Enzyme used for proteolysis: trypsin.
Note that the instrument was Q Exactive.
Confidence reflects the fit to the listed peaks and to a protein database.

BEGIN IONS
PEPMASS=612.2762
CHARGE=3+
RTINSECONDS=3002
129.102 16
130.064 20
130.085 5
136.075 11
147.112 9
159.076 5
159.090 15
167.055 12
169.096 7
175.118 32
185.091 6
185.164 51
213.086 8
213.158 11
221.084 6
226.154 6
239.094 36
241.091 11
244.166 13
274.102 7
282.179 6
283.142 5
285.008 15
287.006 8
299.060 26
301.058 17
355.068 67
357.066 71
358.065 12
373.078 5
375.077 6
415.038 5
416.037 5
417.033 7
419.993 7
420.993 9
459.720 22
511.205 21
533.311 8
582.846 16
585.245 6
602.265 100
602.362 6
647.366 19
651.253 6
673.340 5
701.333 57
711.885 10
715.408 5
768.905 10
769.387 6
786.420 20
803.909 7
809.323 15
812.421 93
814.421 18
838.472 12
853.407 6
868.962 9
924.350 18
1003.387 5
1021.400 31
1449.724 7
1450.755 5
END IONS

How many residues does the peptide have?
Residues: 16.

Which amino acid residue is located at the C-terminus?
Lysine, i.e. K.

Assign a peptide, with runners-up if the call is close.
RGSWDVLPDGTC(+57.02)C(+57.02)SPK
Chance of being right: 99%

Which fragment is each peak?
147.112 y1
244.166 y2
651.253 y5
809.323 y7
924.350 y8
1021.400 y9
511.205 y9(2+)
602.265 b5
701.333 b6
814.421 b7
129.102 y1-18
130.085 y1-17
226.154 y2-18
1003.387 y9-18
673.340 a6
786.420 a7
274.102 DGT internal
159.090 Imm-W

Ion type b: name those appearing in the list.
b5, b6 and b7.

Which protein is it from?
IPT/TIG domain-containing protein (NITMOv2_2480, A0A0K2GD69), residues 519 to 534.